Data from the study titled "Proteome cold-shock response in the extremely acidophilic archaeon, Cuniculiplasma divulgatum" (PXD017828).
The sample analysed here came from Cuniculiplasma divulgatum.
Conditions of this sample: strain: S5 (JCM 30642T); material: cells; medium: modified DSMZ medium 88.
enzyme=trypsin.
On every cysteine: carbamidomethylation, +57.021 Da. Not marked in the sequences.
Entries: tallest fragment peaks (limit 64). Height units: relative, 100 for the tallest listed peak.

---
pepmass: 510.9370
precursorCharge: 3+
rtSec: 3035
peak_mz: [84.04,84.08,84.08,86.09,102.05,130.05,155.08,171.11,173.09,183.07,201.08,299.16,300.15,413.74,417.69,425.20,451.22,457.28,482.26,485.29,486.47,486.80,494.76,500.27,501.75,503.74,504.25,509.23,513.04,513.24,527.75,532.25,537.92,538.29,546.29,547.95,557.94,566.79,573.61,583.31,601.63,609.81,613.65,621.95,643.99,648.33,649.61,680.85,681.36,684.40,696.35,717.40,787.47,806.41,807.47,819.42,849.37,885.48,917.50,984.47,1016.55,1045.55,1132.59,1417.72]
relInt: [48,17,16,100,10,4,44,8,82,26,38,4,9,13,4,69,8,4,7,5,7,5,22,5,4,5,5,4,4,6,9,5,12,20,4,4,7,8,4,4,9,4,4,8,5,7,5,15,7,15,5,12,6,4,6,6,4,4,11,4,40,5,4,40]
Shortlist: {"LGDLSEEKIEEIR": "90%"}
Monoisotopic mass: 1529.7937 Da; Explained intensity: 9%; Backbone bonds with an ion: 6 of 12; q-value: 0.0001
Identified fragments: 546.29: y4 | 787.47: y6 | 1045.55: y8 | 1132.59: y9 | 566.79: y9++ | 680.85: y11++ | 1417.72: y12